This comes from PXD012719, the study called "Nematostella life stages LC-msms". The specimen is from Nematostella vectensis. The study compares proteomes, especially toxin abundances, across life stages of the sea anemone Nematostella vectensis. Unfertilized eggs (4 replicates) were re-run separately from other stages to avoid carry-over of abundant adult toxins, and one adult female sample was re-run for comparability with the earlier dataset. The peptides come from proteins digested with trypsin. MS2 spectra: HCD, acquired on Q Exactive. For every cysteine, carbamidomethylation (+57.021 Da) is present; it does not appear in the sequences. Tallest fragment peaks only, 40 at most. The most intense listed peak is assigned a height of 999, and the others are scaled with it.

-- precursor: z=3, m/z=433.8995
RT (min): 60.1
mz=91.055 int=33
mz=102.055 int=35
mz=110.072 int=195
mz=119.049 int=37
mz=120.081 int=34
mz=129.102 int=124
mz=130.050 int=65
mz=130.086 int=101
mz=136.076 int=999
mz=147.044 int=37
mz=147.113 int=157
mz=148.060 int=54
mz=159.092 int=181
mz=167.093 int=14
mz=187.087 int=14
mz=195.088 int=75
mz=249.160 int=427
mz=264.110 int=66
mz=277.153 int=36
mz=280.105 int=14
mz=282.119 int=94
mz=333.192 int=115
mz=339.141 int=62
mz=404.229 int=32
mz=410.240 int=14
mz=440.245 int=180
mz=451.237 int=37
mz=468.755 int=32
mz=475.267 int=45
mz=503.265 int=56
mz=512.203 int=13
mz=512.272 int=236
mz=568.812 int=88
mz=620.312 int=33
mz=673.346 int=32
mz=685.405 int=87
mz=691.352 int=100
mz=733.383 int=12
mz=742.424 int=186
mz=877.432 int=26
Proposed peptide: YISGHGPLAAWK, probability 99%
Modifications: none
Bonds covered: 10 of 11
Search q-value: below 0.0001
Protein: 60S ribosomal protein L10 (NEMVEDRAFT_v1g178746, A7RJH6)
Location: 199-210
Taxon: Nematostella vectensis
Measured neutral mass: 1298.677 Da
Stretches of unproven order: P7-L8
Identified fragments: 147.113 is y1, 333.192 is y2, 404.229 is y3, 475.267 is y4, 685.405 is y6, 742.424 is y7, 440.245 is y8 2+, 468.755 is y9 2+, 512.272 is y10 2+, 568.812 is y11 2+, 277.153 is b2, 129.102 is y1-H2O, 130.086 is y1-NH3, 503.265 is y10-H2O 2+, 249.160 is a2, 167.093 is internal GH-CO, 195.088 is internal GH, 264.110 is internal SGH-H2O, 282.119 is internal SGH, 339.141 is internal SGHG, 110.072 is immonium H, 136.076 is immonium Y, 159.092 is immonium W